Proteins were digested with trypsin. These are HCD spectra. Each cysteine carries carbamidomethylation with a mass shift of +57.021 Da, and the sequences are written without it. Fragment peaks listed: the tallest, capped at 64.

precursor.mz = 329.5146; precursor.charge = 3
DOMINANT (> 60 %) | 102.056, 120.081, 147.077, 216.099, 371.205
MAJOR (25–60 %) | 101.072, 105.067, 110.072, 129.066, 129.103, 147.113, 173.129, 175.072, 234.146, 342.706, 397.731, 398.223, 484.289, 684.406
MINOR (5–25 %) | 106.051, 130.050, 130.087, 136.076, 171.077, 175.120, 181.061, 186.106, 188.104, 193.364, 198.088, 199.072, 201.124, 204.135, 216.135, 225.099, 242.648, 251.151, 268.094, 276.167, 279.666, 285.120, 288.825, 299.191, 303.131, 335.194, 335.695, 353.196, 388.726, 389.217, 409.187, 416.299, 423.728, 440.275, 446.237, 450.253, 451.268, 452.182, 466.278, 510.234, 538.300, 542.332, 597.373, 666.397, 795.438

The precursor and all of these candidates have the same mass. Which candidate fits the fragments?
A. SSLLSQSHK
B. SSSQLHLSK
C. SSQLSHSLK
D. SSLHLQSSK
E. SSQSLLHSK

Option E, SSQSLLHSK. Count the b and y ions that match: 5 for A, 8 for B, 8 for C, 5 for D and 13 for E.

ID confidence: 0.99
Identified fragments:
101.072  imm(Q)
110.072  imm(H)
129.103  y1-H2O
130.087  y1-NH3
147.077  a2
147.113  y1
173.129  internal-SL-CO
175.072  b2
186.106  y3++
188.104  internal-SQ-CO
198.088  internal-SQ-H2O
201.124  internal-SL
216.099  internal-SQ
216.135  y2-H2O
225.099  internal-HS
234.146  y2
242.648  y4++
251.151  internal-LH
285.120  b3-H2O
299.191  y5++
303.131  b3
342.706  y6++
353.196  y3-H2O
371.205  y3
397.731  y7-H2O++
398.223  y7-NH3++
450.253  y8++
451.268  internal-SLLH
466.278  y4-H2O
484.289  y4
597.373  y5
666.397  y6-H2O
684.406  y6
795.438  y7-NH3